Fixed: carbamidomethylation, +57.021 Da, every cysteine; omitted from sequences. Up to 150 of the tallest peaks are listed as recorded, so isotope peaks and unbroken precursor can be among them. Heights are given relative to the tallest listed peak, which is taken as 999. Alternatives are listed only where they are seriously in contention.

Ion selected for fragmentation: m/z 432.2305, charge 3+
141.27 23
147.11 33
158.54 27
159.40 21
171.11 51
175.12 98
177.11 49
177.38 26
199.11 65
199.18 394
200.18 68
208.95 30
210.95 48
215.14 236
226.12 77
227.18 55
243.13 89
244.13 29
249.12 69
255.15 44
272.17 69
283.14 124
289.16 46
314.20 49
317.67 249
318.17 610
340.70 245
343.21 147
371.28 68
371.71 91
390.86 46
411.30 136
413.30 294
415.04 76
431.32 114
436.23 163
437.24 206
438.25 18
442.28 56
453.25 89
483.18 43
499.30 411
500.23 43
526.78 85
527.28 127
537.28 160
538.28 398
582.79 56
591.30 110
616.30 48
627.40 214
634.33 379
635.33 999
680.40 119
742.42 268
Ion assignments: 175.12 y1; 215.14 a2; 243.13 b2; 255.15 y2-NH3; 272.17 y2; 314.20 y6^2; 343.21 y3; 371.71 y7^2; 442.28 y4; 453.25 y8^2; 499.30 y5; 526.78 y9^2; 582.79 y10-NH3^2; 591.30 y10^2; 627.40 y6; 742.42 y7
Candidates:
1. LEFYDKGVAPR, probability 99%
Mods: none
Molecular formula: C60H91N15O17
Error: -1.6 ppm
Intensity explained: 27%
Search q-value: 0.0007
Observed mass: 1293.670 Da

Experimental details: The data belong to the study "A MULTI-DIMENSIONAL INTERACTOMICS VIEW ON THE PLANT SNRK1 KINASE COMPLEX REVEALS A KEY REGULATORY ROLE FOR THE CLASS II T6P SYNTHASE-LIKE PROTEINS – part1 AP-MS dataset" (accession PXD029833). This sample is of Arabidopsis thaliana origin. Digested with trypsin.